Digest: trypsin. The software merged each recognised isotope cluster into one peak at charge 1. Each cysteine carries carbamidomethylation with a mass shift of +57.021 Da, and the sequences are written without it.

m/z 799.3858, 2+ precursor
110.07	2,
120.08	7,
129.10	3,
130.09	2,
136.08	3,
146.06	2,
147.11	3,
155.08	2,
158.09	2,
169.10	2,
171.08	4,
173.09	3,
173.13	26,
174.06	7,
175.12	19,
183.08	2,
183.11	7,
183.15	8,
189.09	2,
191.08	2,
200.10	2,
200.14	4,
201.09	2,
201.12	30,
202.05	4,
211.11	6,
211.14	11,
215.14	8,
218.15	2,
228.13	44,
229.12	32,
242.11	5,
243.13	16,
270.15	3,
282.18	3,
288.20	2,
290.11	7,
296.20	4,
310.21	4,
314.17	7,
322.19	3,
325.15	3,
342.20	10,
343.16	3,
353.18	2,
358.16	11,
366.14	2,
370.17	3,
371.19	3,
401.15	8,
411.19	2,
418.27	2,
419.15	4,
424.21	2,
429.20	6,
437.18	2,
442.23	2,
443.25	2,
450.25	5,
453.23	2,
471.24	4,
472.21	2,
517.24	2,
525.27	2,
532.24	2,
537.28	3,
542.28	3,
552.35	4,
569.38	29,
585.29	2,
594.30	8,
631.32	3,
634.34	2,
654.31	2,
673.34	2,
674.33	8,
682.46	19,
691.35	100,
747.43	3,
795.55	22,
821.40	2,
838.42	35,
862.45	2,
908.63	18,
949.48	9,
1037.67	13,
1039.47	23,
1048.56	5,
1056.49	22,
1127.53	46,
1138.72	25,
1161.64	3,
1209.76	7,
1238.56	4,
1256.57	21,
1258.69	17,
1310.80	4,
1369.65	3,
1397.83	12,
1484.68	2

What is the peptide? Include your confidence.
LDLEAW(+31.99)FPGSGAFR
ID confidence: probable

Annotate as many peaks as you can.
691.35  y7
1127.53  y10
838.42  y8
229.12  b2
201.12  a2
1039.47  y9-NH3
1056.49  y9
1256.57  y11
175.12  y1
243.13  int LE
358.16  int DLE
342.20  b3
674.33  y7-NH3
401.15  int EAW(+31.99)-H2O
215.14  int LE-CO
594.30  y6
314.17  int LEA
120.08  F immonium
290.11  int AW(+31.99)
429.20  int DLEA
211.11  b2-H2O
242.11  int PGS
450.25  y4
1238.56  y11-H2O
419.15  int EAW(+31.99)
471.24  b4
1369.65  y12
542.28  b5
537.28  y5
370.17  int PGSGA
322.19  y2
173.09  int EA-CO
821.40  y8-NH3
201.09  int EA
443.25  a4
366.14  int W(+31.99)F
158.09  y1-NH3
183.08  int EA-H2O
155.08  int PG
1484.68  y13
517.24  int PGSGAF
437.18  int AW(+31.99)F
673.34  y7-H2O
532.24  int LEAW(+31.99)
453.23  b4-H2O

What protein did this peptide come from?
serine--tRNA ligase (SFRICE_019475, A0A2H1WKB7, Spodoptera frugiperda), residues 389 to 402 (shared; other genes: 2).